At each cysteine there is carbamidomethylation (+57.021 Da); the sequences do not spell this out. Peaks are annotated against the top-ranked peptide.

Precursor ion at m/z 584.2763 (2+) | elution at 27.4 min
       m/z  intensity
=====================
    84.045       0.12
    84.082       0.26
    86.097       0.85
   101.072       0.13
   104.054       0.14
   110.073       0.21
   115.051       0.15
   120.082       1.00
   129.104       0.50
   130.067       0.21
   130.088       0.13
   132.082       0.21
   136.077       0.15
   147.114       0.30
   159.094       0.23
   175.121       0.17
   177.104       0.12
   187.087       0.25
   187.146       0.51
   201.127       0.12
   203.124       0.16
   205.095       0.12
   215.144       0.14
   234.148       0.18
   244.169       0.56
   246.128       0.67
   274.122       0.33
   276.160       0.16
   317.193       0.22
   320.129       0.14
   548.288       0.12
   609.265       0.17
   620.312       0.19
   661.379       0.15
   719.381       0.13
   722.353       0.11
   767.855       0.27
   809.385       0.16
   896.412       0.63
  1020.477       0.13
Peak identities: [(147.11, "y(1) +K"), (244.17, "y(2) +P"), (620.31, "y(5) +FND"), (719.38, "y(6) +V"), (1020.48, "y(9) +GDE"), (320.13, "b(3) +FGD"), (129.10, "y(1)-H2O"), (130.09, "y(1)-NH3"), (187.09, "b(2)-H2O"), (177.10, "a(2)"), (84.05, "imm. E-H2O"), (84.08, "imm. K-NH3"), (120.08, "imm. F")]
Candidate peptides: {"FGDEVFNDPK": "very strong"}
Formula: C53H74N12O18 | Calculated monoisotopic mass: 1166.5244 Da | Intensity explained: 36% | Cleavages seen: 6 of 9 | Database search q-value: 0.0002 | Source protein: Laminin subunit gamma-1 (LAMC1, P11047) | Position in protein: 259-268 | Protein's organism: Homo sapiens | Observed mass: 1166.538 Da | Cleavage: one end was not made by the enzyme | Residues whose order the peaks leave open: G2-D3, F6-D8

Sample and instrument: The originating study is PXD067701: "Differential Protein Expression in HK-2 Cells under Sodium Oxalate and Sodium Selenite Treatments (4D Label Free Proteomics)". The specimen is from Homo sapiens. The sample: strain: HK-2; material: cells. The proteins underwent trypsin digestion. Spectra from Q Exactive, fragmentation method HCD.